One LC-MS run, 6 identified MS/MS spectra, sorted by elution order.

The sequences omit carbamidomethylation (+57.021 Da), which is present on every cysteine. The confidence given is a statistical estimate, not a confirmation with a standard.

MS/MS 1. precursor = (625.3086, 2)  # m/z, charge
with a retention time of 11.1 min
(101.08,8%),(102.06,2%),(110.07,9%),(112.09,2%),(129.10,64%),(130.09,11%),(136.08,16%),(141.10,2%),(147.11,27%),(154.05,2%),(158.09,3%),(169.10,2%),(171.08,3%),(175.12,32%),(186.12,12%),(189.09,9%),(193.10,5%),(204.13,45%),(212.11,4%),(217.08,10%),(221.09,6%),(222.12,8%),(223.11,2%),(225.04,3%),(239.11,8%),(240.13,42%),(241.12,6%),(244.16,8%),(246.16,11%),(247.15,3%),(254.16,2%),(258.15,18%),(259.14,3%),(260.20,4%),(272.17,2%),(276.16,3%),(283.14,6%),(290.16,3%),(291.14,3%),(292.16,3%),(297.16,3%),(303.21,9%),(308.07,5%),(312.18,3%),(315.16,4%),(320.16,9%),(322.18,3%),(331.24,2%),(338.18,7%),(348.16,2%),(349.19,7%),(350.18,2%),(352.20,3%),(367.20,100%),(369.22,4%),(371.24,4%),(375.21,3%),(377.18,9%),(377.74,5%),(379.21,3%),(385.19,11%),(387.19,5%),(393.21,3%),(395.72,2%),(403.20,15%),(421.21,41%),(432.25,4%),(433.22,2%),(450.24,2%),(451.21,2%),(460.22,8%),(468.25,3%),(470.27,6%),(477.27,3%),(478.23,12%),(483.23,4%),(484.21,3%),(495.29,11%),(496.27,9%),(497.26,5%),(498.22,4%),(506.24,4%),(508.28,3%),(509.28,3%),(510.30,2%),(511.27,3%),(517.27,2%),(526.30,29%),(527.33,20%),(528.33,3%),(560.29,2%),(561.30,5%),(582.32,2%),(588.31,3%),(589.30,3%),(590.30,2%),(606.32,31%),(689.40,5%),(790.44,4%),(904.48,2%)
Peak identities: {"102.06": "imm. E", "112.09": "imm. R-NH3", "158.09": "y1-NH3", "175.12": "y1", "189.09": "a2", "217.08": "b2", "303.21": "y2", "395.72": "y6²⁺", "432.25": "y3", "517.27": "y8²⁺", "561.30": "y4", "689.40": "y5", "790.44": "y6", "904.48": "y7"}
Call: SEENTKEEKR
Certainty: 90%
PTMs: none; Monoisotopic mass: 1248.5946 Da; Bond coverage: 8 of 9

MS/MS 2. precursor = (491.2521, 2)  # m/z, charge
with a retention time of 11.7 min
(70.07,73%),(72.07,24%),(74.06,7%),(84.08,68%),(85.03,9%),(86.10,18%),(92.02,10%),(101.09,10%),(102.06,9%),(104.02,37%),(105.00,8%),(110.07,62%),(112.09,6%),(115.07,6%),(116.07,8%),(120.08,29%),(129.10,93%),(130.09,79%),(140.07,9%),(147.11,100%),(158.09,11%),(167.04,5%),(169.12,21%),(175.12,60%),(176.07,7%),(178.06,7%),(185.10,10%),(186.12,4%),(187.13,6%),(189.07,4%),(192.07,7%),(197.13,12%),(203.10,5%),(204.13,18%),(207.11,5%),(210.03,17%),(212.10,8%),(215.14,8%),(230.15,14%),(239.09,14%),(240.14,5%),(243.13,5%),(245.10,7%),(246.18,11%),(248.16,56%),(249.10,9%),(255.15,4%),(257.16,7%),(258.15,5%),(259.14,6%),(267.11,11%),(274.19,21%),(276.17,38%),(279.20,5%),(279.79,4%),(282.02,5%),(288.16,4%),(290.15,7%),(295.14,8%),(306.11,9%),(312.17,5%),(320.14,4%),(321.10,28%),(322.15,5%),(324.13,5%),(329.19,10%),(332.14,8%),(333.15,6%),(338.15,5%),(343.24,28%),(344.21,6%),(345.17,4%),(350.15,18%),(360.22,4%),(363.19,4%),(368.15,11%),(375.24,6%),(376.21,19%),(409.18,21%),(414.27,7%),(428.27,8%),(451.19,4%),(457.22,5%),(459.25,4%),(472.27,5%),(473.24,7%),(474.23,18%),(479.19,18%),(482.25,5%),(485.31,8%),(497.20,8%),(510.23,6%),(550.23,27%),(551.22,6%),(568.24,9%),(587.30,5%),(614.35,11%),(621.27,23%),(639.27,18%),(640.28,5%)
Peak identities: {"70.07": "imm. P", "74.06": "imm. T", "102.06": "a1", "110.07": "imm. H", "130.09": "y1-NH3", "147.11": "y1", "203.10": "a2", "246.18": "y2", "249.10": "b4²⁺", "320.14": "b6²⁺", "343.24": "y3", "350.15": "b3-H2O", "368.15": "b3", "376.21": "y7²⁺", "409.18": "int HEAA", "414.27": "y4", "479.19": "b4-H2O", "482.25": "prec-H2O²⁺", "485.31": "y5", "497.20": "b4", "550.23": "b5-H2O", "568.24": "b5", "614.35": "y6", "621.27": "b6-H2O", "639.27": "b6"}
Call: ETHEAAPVK
Certainty: 99%
PTMs: none; Monoisotopic mass: 980.4927 Da; Bond coverage: 7 of 8

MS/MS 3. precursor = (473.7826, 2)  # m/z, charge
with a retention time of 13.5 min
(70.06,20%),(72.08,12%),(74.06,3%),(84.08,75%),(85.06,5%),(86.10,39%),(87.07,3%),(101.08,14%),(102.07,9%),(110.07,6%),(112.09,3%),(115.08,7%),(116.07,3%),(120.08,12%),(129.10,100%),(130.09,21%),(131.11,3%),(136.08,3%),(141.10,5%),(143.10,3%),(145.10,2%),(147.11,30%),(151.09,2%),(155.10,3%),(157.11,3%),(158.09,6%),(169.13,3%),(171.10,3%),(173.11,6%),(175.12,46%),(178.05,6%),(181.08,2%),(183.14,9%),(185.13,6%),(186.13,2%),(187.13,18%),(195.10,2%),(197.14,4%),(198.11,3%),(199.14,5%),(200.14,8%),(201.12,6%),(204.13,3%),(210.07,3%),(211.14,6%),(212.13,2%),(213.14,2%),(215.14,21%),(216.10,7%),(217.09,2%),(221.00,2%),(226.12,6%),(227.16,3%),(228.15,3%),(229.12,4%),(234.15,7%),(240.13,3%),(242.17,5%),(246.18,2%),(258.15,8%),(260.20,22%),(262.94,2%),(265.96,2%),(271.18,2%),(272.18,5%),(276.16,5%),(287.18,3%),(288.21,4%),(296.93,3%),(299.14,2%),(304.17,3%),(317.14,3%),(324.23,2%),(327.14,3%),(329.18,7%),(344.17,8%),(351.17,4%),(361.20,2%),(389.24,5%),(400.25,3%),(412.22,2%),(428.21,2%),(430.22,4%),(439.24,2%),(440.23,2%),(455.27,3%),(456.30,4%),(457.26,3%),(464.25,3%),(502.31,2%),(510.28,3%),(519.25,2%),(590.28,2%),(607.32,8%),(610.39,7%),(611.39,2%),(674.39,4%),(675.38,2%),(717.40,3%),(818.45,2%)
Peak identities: {"74.06": "imm. T", "86.10": "imm. L/I", "129.10": "y1-H2O", "147.11": "y1", "258.15": "y2-H2O", "276.16": "y2", "389.24": "y3", "428.21": "b4-NH3", "502.31": "y4", "717.40": "y6", "818.45": "y7"}
Call: KTSQLLEK
Certainty: 90%
PTMs: none; Monoisotopic mass: 945.5495 Da; Bond coverage: 6 of 7

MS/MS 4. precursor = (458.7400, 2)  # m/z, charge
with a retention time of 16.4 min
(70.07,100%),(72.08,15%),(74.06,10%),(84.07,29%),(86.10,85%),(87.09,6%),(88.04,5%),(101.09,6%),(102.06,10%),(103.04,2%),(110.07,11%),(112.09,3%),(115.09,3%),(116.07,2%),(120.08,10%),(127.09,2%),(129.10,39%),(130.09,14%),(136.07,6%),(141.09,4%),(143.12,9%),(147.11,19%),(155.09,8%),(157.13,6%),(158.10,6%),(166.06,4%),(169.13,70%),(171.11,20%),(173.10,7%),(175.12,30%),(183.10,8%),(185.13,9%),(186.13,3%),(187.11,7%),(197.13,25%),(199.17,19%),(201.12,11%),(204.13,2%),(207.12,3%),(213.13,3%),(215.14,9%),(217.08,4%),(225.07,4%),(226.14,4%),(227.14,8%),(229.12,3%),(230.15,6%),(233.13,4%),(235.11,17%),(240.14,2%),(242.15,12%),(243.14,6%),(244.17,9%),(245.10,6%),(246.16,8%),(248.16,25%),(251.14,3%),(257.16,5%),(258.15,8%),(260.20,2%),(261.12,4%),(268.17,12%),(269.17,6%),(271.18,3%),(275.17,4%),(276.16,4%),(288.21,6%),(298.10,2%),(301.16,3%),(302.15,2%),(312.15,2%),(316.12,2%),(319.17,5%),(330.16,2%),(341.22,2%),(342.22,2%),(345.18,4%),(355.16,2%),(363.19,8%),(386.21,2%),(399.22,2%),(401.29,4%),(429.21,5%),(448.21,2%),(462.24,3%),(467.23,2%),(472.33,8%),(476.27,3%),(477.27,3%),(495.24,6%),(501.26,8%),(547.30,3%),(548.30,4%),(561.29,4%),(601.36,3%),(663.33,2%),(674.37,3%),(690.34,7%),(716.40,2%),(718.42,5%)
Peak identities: {"86.10": "imm. L/I", "88.04": "imm. D", "102.06": "a1", "112.09": "imm. R-NH3", "175.12": "y1", "271.18": "y2-NH3", "288.21": "y2", "298.10": "b3-H2O", "316.12": "b3", "401.29": "y3", "472.33": "y4", "601.36": "y5", "716.40": "y6"}
Call: EADEALLR
Certainty: 99%
PTMs: none; Monoisotopic mass: 915.4662 Da; Bond coverage: 6 of 7

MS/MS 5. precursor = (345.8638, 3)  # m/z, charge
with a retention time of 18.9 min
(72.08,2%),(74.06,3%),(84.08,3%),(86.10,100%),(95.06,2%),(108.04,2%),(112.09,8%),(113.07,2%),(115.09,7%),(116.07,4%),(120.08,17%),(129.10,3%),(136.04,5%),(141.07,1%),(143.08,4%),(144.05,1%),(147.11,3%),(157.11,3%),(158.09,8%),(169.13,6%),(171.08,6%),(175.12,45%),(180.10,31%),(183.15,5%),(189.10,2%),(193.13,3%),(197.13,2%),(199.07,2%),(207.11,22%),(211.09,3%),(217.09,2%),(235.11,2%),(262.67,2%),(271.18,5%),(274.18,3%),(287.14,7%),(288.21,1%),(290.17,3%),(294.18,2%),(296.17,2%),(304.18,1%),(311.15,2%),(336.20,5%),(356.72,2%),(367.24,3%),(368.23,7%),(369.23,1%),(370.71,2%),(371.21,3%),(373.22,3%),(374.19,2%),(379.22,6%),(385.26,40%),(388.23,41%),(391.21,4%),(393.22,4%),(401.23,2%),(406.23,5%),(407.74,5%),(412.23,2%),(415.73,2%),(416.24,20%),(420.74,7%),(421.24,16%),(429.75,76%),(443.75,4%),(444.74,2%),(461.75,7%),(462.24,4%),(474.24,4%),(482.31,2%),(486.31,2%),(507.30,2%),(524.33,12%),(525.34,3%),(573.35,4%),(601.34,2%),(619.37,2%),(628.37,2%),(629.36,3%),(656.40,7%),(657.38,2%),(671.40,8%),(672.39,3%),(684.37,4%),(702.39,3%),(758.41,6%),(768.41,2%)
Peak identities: {"86.10": "imm. L/I", "112.09": "imm. R-NH3", "120.08": "imm. F", "157.11": "y1-H2O", "158.09": "y1-NH3", "175.12": "y1", "193.13": "y3²⁺", "197.13": "b2-CH4SO", "207.11": "int SF-CO", "235.11": "int SF", "262.67": "y4-NH3²⁺", "271.18": "y4²⁺", "288.21": "y2", "304.18": "int FR", "336.20": "y5-NH3²⁺", "367.24": "y3-H2O", "368.23": "y3-NH3", "385.26": "y3", "388.23": "y6²⁺", "391.21": "int SFR", "401.23": "int FRP", "429.75": "y7-CH4SO²⁺", "461.75": "y7²⁺", "524.33": "y4-NH3", "671.40": "y5-NH3"}
Call: LM(+15.99)SFRPIR
Certainty: 99%
PTMs: oxidation on M2; Monoisotopic mass: 1034.5695 Da; Bond coverage: 6 of 7

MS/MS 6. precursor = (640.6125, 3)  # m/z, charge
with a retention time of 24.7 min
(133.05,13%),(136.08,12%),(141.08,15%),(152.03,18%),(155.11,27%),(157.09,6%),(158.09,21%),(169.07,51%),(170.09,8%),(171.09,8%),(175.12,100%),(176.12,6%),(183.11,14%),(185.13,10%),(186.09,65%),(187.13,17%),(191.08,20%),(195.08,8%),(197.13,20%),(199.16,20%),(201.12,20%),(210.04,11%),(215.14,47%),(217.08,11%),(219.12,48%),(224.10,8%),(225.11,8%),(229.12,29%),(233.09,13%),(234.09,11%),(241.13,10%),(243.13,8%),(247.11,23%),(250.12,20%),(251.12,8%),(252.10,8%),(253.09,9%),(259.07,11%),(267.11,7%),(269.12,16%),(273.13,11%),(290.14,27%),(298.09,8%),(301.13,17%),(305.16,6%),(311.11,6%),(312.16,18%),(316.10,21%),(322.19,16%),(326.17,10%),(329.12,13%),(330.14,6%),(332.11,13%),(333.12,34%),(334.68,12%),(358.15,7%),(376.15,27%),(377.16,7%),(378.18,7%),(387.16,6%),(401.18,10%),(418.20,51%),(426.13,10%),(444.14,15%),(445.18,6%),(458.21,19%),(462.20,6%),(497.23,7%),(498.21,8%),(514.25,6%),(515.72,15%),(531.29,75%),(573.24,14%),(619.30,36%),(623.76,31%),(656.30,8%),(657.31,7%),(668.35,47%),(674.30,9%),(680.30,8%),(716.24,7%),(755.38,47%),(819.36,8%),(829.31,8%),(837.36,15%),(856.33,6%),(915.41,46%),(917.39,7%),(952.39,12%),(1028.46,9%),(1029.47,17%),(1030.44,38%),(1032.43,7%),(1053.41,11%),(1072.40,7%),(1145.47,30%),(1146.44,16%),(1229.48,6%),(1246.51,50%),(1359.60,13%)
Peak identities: {"175.12": "y1", "186.09": "b2", "197.13": "int IT-H2O", "201.12": "int VE-CO", "215.14": "int IT", "217.08": "int TD", "219.12": "int M(+15.99)V-CO", "229.12": "int VE", "243.13": "int EI", "247.11": "int M(+15.99)V", "269.12": "b3-CH4SO", "316.10": "b3-NH3", "333.12": "b3", "334.68": "y5²⁺", "358.15": "int M(+15.99)VE-H2O", "376.15": "int M(+15.99)VE", "401.18": "y3-NH3", "418.20": "y3", "458.21": "y7²⁺", "497.23": "b5-CH4SO", "498.21": "int CSHL", "515.72": "y8²⁺", "531.29": "y4", "573.24": "y9²⁺", "623.76": "y10²⁺", "668.35": "y5", "680.30": "y11²⁺", "755.38": "y6", "915.41": "y7", "1030.44": "y8", "1145.47": "y9", "1229.48": "y10-NH3", "1246.51": "y10", "1359.60": "y11"}
Call: GQM(+15.99)VEITDDCSHLQDR
Certainty: 99%
PTMs: oxidation on M3; Monoisotopic mass: 1918.8149 Da; Bond coverage: 12 of 15

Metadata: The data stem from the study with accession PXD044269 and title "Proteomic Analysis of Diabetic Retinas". The origin of the sample is Mus musculus. Experimental condition: strain: C57BL/6J; material: retina; extract: global proteome (no glycan enrichment). Proteolysis was carried out with trypsin. MS/MS acquired on LTQ Orbitrap Velos.